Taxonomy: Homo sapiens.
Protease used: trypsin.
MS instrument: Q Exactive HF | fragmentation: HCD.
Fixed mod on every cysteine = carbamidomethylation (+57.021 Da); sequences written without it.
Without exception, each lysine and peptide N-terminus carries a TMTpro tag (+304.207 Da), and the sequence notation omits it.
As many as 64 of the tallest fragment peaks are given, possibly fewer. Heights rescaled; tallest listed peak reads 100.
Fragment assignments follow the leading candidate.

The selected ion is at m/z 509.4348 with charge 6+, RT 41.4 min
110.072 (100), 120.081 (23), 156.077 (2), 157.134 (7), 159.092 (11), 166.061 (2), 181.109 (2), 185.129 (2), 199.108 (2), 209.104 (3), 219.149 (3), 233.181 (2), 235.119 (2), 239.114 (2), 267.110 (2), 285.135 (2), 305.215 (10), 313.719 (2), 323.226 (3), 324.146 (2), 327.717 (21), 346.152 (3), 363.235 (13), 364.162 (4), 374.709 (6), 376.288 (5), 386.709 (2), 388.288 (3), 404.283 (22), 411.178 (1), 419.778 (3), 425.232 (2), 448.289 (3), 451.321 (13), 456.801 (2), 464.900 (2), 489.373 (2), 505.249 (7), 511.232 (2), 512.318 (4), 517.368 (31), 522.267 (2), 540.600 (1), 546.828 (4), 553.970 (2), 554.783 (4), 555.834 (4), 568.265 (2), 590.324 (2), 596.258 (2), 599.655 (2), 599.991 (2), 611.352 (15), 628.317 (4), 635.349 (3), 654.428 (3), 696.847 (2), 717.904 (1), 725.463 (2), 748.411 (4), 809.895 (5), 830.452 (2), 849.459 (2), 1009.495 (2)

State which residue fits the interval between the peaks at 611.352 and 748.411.
Measured gap 137.059 versus residue mass 137.059: a match to histidine (H).

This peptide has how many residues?
Residue count: 20.

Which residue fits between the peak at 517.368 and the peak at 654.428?
The distance between the peaks is 137.060, which fits the residue mass of histidine (H), 137.059.

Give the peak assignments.
110.072  H immonium
517.368  b2
120.081  F immonium
404.283  b1
327.717  b3++
611.352  y2
451.321  y1
363.235  b4++
159.092  W immonium
305.215  tag ion
505.249  y5++
157.134  int. AL-CO
374.709  y3++
809.895  y10++
376.288  a1
554.783  y6++
555.834  b8++
546.828  b8-H2O++
628.317  y7++
364.162  int. HPE
512.318  b7++
748.411  y3
448.289  b6++
419.778  b5++
654.428  b3
346.152  int. HPE-H2O
209.104  int. HA
599.991  b13+++ isotope
235.119  int. HP
185.129  int. AL
239.114  int. TH
696.847  y8++
267.110  int. EH
489.373  a2
511.232  int. PEHF
464.900  y8+++
849.459  y4
285.135  int. HF
830.452  b12++
599.655  b13+++
324.146  int. WH
1009.495  y5
725.463  b4
425.232  y4++
553.970  b12+++
181.109  int. HA-CO
411.178  int. SWH

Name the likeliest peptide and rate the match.
VIHALGQSWHPEHFVCTHCK
Probability: 99%
Close rivals: n/a

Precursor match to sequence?
The error is +1.1 ppm, given a calculated m/z of 509.4342.

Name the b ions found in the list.
b1, b2, b3, b4, b5, b6, b7, b8, b12 and b13.

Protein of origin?
Leupaxin (LPXN, O60711), residues 163 to 182.

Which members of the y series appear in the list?
y1, y2, y3, y4, y5, y6, y7, y8 and y10.